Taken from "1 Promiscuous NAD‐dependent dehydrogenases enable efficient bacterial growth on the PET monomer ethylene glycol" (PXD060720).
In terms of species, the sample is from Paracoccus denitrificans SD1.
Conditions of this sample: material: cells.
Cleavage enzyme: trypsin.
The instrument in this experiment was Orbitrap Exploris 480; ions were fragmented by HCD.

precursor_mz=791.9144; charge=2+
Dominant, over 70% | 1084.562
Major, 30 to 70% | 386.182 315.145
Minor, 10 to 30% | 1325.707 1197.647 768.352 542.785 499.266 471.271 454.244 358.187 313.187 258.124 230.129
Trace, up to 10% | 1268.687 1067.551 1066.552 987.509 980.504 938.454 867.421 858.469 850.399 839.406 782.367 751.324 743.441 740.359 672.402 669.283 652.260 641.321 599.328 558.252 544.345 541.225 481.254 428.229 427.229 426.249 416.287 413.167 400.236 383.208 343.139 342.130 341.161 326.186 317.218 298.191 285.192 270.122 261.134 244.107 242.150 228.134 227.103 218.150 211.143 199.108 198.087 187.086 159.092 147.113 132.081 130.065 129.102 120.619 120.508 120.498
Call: AWGALPEDAQQVVAK
Match confidence: secure
Elemental formula: C71H111N19O22
Bond coverage: 13 of 14
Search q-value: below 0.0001
Protein: TRAP dicarboxylate transporter, DctP subunit (Pden_4817, A1BBI4)
Organism: Paracoccus denitrificans
Peaks accounted for:
147.11,y_1
218.15,y_2
317.22,y_3
416.29,y_4
544.35,y_5
672.40,y_6
743.44,y_7
858.47,y_8
987.51,y_9
1084.56,y_10
542.79,y_10++
1197.65,y_11
599.33,y_11++
1268.69,y_12
1325.71,y_13
258.12,b_2
315.15,b_3
386.18,b_4
499.27,b_5
129.10,y_1-H2O
1066.55,y_10-H2O
481.25,b_5-H2O
230.13,a_2
358.19,a_4
471.27,a_5
199.11,int PE-CO
211.14,int LP
227.10,int PE
228.13,int QV
242.15,int GAL
244.11,int WG
342.13,int PED
413.17,int PEDA
427.23,int AQQV
428.23,int WGAL
541.23,int PEDAQ
669.28,int PEDAQQ
159.09,immonium W